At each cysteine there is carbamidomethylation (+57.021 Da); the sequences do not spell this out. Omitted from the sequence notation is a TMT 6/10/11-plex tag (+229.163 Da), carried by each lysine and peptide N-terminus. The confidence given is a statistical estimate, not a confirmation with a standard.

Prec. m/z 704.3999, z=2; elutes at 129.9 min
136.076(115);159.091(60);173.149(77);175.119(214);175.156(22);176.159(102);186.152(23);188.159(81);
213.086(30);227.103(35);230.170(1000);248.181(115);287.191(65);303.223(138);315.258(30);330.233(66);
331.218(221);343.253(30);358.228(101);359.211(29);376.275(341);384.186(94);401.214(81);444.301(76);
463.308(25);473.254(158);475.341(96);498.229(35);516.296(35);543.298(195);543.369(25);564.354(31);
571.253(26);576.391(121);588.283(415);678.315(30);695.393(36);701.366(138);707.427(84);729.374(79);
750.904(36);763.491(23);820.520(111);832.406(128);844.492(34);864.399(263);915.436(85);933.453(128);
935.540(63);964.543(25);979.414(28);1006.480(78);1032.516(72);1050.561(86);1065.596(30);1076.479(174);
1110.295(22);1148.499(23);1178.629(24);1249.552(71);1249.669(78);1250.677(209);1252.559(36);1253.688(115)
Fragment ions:
230.170,intact tag
330.233,a1
358.228,b1
376.275,y1
473.254,b2
475.341,y2
571.253,b3-NH3
576.391,y3
588.283,b3
695.393,p-H2O++
701.366,b4
707.427,y4
820.520,y5
832.406,b5
915.436,b6-H2O
933.453,b6
935.540,y6
1032.516,b7
1050.561,y7
Putative peptide: QDDLMTVK
Probability correct: 0.99
Runners-up: none
Chemical formula: C55[13C]8H108N12[15N]2O19S; Calculated monoisotopic mass: 1406.7845 Da; Precursor error: +0.5 ppm; Explained intensity: 49%; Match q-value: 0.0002; Organism: Homo sapiens; Measured neutral mass: 1406.785 Da

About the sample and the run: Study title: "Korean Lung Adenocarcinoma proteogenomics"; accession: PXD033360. Sampled organism(s): Homo sapiens. Sample conditions: material: lung tissue; clinical group: never-smoker lung adenocarcinoma without EGFR or ALK alteration; extract: tryptic peptides, high-pH reversed-phase fraction, global proteome; fraction: 9. The protease used was trypsin. Instrument = Q Exactive; fragmentation = HCD.